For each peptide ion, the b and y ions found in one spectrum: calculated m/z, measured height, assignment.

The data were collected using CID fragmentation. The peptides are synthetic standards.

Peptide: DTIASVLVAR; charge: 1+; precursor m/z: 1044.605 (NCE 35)
330.1660 1 b3
345.2245 1 y3
401.2031 2 b4
458.3085 2 y4
488.2351 1 b5
557.3770 2 y5
587.3035 2 b6
644.4090 2 y6
700.3876 4 b7
715.4461 2 y7
799.4560 1 b8
828.5302 2 y8
870.4931 1 b9
929.5778 100 y9

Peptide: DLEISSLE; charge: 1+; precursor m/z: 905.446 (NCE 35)
261.1445 1 y2
348.1765 1 y3
358.1609 6 b3
435.2086 6 y4
471.2449 16 b4
548.2926 10 y5
558.2770 14 b5
645.3090 19 b6
677.3352 9 y6
758.3931 100 b7
790.4193 2 y7

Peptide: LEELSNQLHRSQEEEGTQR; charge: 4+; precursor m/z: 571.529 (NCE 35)
175.1190 1 y1
202.6162 1 y3^2+
231.1270 1 y4^2+
243.1339 37 b2
295.6483 1 y5^2+
303.1775 1 y2
372.1765 8 b3
404.2252 2 y3
407.5509 1 b10^3+
452.8799 1 y11^3+
461.2467 8 y4
479.2478 1 b12^3+
485.2606 5 b4
490.5746 2 y12^3+
522.2620 1 b13^3+
532.7722 1 b9^2+
533.2607 3 y13^3+
565.2762 5 b14^3+
590.2892 5 y5
600.2858 39 y15^3+
608.2904 8 b15^3+
610.2867 4 y10^2+
610.8228 4 b10^2+
627.2975 2 b16^3+
637.9804 47 y16^3+
654.3387 1 b11^2+
660.9801 2 b17^3+
678.8162 9 y11^2+
680.9946 1 y17^3+
686.3356 1 b6
703.6663 1 b18^3+
718.3680 23 b12^2+
719.3318 1 y6
724.0089 100 y18^3+
735.3582 5 y12^2+
782.8893 2 b13^2+
799.3875 1 y13^2+
814.3941 2 b7
856.4089 2 y14^2+
911.9319 3 b15^2+
927.4782 1 b8
940.4427 1 b16^2+
956.4670 1 y16^2+
1063.4651 1 y9
1064.5371 1 b9

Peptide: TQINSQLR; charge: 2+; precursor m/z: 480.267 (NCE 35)
175.1190 3 y1
230.1135 47 b2
288.2030 5 y2
309.1719 1 y5^2+
343.1976 13 b3
365.7140 1 y6^2+
416.2616 3 y3
429.7432 4 y7^2+
457.2405 4 b4
503.2936 10 y4
544.2725 1 b5
617.3365 40 y5
672.3311 2 b6
730.4206 100 y6
785.4152 3 b7
858.4792 1 y7

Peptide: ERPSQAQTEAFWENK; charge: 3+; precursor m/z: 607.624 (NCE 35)
192.1055 1 b3^2+
195.6028 1 y3^2+
235.6215 1 b4^2+
261.1557 12 y2
286.1510 13 b2
288.6425 1 y4^2+
299.6508 3 b5^2+
335.1694 12 b6^2+
362.1767 6 y5^2+
383.2037 1 b3
390.1983 26 y3
397.6952 4 y6^2+
399.1987 41 b7^2+
449.7225 42 b8^2+
462.2165 4 y7^2+
470.2358 2 b4
512.7404 19 y8^2+
514.2438 80 b9^2+
549.7623 100 b10^2+
576.2776 52 y4
576.7697 52 y9^2+
598.2944 16 b5
612.2882 1 y10^2+
623.2966 48 b11^2+
669.3315 15 b6
676.3175 2 y11^2+
719.8335 1 y12^2+
723.3461 61 y5
768.3599 44 y13^2+
780.8575 66 b13^2+
794.3832 70 y6
797.3900 26 b7
846.4105 2 y14^2+
898.4377 6 b8
923.4258 33 y7
1024.4734 32 y8
1027.4803 3 b9
1098.5175 3 b10
1152.5320 3 y9
1223.5691 1 y10
1245.5858 1 b11
1431.6652 1 b12

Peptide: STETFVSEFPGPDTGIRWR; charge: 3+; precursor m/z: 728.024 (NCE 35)
259.1533 1 y3^2+
318.1296 1 b3
344.2061 1 y5^2+
361.1983 1 y2
394.7299 3 y6^2+
419.1772 3 b4
452.2434 1 y7^2+
500.7698 2 y8^2+
517.2994 1 y3
529.2805 3 y9^2+
566.2457 8 b5
577.8069 45 y10^2+
630.3834 3 y4
651.3411 45 y11^2+
665.3141 19 b6
752.3461 3 b7
759.3784 100 y13^2+
788.4526 1 y6
808.9126 98 y14^2+
881.3887 6 b8
882.4468 36 y15^2+
903.4796 1 y7
911.4363 1 b17^2+
932.9706 31 y16^2+
997.4919 29 y17^2+
1000.5323 1 y8
1028.4572 7 b9
1048.0157 1 y18^2+
1057.5537 1 y9
1125.5099 1 b10
1182.5314 1 b11
1279.5841 1 b12
1394.6111 1 b13
1495.6587 1 b14

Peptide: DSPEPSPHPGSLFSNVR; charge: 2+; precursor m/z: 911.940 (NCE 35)
274.1874 1 y2
300.1190 1 b3
388.2303 1 y3
424.1827 1 b8^2+
429.1616 1 b4
440.2378 1 y8^2+
475.2623 3 y4
488.7642 1 y9^2+
501.2198 1 b10^2+
557.2936 1 y10^2+
601.2778 1 b12^2+
605.8200 9 y11^2+
613.2464 2 b6
622.3307 3 y5
649.3360 1 y12^2+
674.8120 1 b13^2+
697.8624 56 y13^2+
710.2991 1 b7
718.3281 2 b14^2+
735.4148 2 y6
762.3837 2 y14^2+
775.3495 1 b15^2+
810.9101 39 y15^2+
822.4468 3 y7
824.8837 1 b16^2+
847.3581 20 b8
854.4261 100 y16^2+
879.4683 6 y8
944.4108 1 b9
976.5211 64 y9
1001.4323 1 b10
1088.4644 1 b11
1113.5800 5 y10
1201.5483 1 b12
1210.6327 20 y11
1297.6648 3 y12
1348.6168 2 b13
1394.7175 12 y13
1435.6488 1 b14
1523.7601 1 y14
1549.6918 1 b15
1648.7601 2 b16

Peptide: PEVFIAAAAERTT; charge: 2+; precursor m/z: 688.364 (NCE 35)
221.1132 2 y2
227.1026 16 b2
324.6692 1 y6^2+
326.1711 26 b3
360.1878 2 y7^2+
377.2143 12 y3
452.2484 1 y9^2+
473.2395 25 b4
506.2569 28 y4
575.3168 1 y11^2+
577.2940 50 y5
578.3115 57 b11^2+
586.3235 33 b5
628.8353 100 b12^2+
648.3311 60 y6
657.3607 39 b6
719.3682 64 y7
728.3978 29 b7
790.4053 98 y8
799.4349 31 b8
870.4720 18 b9
903.4894 35 y9
999.5146 9 b10
1050.5579 36 y10
1149.6262 21 y11
1155.6157 11 b11
1256.6633 1 b12
1278.6688 2 y12

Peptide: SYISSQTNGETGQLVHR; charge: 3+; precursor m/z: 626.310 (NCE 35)
251.1026 14 b2
312.1779 1 y2
355.2088 1 y6^2+
364.1867 8 b3
411.2463 1 y3
451.2187 3 b4
470.2540 3 y8^2+
498.7647 1 y9^2+
524.3303 1 y4
538.2507 1 b5
555.7861 3 y10^2+
606.3100 11 y11^2+
652.3889 1 y5
666.3093 1 b6
670.3393 9 y12^2+
709.4104 1 y6
713.8553 22 y13^2+
757.3713 100 y14^2+
767.3570 1 b7
810.4581 1 y7
813.9133 81 y15^2+
851.9052 1 b16^2+
881.4000 1 b8
895.4450 1 y16^2+
938.4214 1 b9
939.5007 1 y8
996.5221 1 y9
1067.4640 1 b10
1168.5117 1 b11
1339.6713 1 y12
1353.5917 1 b13
1426.7034 1 y13

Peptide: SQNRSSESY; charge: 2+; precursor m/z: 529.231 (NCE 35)
182.0812 34 y1
216.0979 14 b2
269.1132 65 y2
287.1406 1 b5^2+
330.1408 2 b3
330.6566 1 b6^2+
395.1779 8 b7^2+
398.1558 4 y3
421.6856 7 y7^2+
438.6939 69 b8^2+
485.1878 11 y4
485.7149 11 y8^2+
486.2419 19 b4
572.2198 6 y5
573.2739 14 b5
660.3060 15 b6
728.3210 5 y6
789.3486 100 b7
842.3639 37 y7
876.3806 55 b8
970.4225 1 y8

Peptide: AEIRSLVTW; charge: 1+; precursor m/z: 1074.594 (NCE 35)
306.1448 1 y2
314.1711 1 b3
405.2133 1 y3
470.2722 3 b4
518.2973 1 y4
557.3042 1 b5
605.3293 1 y5
670.3882 2 b6
761.4304 1 y6
769.4567 3 b7
870.5043 5 b8
874.5145 100 y7
1003.5571 1 y8

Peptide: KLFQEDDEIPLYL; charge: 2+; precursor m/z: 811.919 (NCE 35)
242.1863 1 b2
295.1652 13 y2
381.1951 5 b6^2+
389.2547 2 b3
408.2493 1 y3
503.2298 2 b8^2+
505.3021 60 y4
517.3133 2 b4
559.7719 2 b9^2+
608.2982 5 b10^2+
618.3861 16 y5
646.3559 3 b5
664.8403 13 b11^2+
746.3719 67 b12^2+
761.3828 3 b6
862.4557 1 y7
876.4098 2 b7
977.4826 1 y8
1005.4524 10 b8
1106.5251 1 y9
1118.5364 100 b9
1215.5892 1 b10
1234.5837 1 y10
1328.6732 15 b11
1381.6522 1 y11
1491.7366 1 b12
1494.7362 1 y12

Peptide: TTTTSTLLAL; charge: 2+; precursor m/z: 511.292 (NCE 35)
203.1026 51 b2
203.1390 51 y2
304.1503 1 b3
316.2231 25 y3
429.3072 30 y4
492.2300 27 b5
593.2777 31 b6
617.3868 11 y6
706.3618 32 b7
718.4345 19 y7
819.4458 85 b8
819.4822 85 y8
890.4829 100 b9
920.5299 3 y9